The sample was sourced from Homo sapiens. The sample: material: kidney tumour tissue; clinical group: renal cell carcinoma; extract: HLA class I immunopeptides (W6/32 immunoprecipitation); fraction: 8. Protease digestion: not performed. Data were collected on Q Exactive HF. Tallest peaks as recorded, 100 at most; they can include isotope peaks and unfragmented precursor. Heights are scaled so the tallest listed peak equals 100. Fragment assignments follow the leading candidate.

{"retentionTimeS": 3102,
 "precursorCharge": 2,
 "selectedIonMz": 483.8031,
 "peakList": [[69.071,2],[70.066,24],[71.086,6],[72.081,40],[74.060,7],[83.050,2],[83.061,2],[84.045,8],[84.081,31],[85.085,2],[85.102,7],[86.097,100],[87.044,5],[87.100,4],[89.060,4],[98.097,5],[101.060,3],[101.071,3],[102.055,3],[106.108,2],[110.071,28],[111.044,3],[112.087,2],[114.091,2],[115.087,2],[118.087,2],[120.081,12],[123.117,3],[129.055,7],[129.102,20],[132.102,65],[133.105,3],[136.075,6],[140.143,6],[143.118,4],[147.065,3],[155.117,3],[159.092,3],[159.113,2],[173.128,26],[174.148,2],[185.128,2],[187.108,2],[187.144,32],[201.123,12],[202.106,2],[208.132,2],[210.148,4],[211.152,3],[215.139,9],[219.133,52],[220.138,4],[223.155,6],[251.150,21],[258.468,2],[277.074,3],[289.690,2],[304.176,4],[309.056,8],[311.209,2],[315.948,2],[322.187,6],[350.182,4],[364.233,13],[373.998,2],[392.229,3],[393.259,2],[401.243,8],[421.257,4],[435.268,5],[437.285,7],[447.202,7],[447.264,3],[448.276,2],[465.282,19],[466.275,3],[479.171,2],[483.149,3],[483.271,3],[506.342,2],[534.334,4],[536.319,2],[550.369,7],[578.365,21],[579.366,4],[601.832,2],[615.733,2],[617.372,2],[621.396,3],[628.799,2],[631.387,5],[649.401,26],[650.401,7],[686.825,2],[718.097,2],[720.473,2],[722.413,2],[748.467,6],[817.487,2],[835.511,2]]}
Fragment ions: Imm-V = 72.081, a1 = 74.060, Imm-L/I = 86.097, Imm-L/I iso1 = 87.100, Imm-H = 110.071, y1-18 = 114.091, y1 = 132.102, y1 iso1 = 133.105, internal VS-28 = 159.113, internal LA = 185.128, internal VS = 187.108, a2 = 187.144, y2-18 = 201.123, b2 = 215.139, y2 = 219.133, y2 iso1 = 220.138, internal LH-28 = 223.155, internal LH = 251.150, b5^2 = 289.690, internal HLA = 322.187, internal LLH = 364.233, internal HLAV = 421.257, internal LHLA = 435.268, a4 = 437.285, b4-18 = 447.264, b4 = 465.282, a5 = 550.369, b5 = 578.365, b5 iso1 = 579.366, b6-18 = 631.387, b6 = 649.401, b6 iso1 = 650.401, a7 = 720.473, b7 = 748.467, b8-18 = 817.487, b8 = 835.511
Shortlist:
#1 TLLHLAVSL, 99%
PTMs: none | Chemical formula: C45H79N11O12 | Calculated mass: 965.5910 Da | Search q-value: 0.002 | Source protein: Ankyrin repeat domain-containing protein 13A (ANKRD13A, Q8IZ07) | Position in protein: 43-51 | Species: Homo sapiens | Residues the ladder does not order: T1-L2, L3-H4